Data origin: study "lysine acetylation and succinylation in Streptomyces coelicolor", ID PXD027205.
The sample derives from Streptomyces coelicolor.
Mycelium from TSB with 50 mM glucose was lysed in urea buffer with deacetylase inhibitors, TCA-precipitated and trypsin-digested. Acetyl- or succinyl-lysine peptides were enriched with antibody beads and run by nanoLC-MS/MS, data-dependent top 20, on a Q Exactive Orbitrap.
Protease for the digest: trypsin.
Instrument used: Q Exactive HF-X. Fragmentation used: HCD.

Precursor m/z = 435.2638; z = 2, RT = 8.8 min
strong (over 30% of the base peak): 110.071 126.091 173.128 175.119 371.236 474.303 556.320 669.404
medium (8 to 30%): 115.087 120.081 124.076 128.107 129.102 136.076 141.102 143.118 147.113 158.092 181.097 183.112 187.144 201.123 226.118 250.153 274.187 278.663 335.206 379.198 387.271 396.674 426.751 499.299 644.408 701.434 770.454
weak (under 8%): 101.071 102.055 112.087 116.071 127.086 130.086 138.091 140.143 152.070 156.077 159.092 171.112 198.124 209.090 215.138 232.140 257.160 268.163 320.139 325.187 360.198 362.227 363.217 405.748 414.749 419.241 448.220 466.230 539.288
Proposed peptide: VTIGPK[Acetyl]GR
Certainty: 50%
Other contenders: VTLGPK[Acetyl]GR, 50%
The sequence fits with Ile and with Leu.
Observed mass: 868.513 Da
Assignments under the best match: 112.087 (imm. R-NH3), 126.091 (imm. K(ac)-NH3), 143.118 (imm. K(ac)), 158.092 (y1-NH3), 171.112 (internal-IG), 173.128 (a2), 175.119 (y1), 183.112 (b2-H2O), 187.144 (internal-TI-CO), 201.123 (b2), 215.138 (internal-TI), 232.140 (y2), 250.153 (y4^2+), 268.163 (internal-PK[Acetyl]), 278.663 (y5^2+), 325.187 (internal-GPK[Acetyl]), 335.206 (y6^2+), 426.751 (prec-NH3^2+), 499.299 (y4), 539.288 (y5-NH3), 556.320 (y5), 669.404 (y6), 770.454 (y7)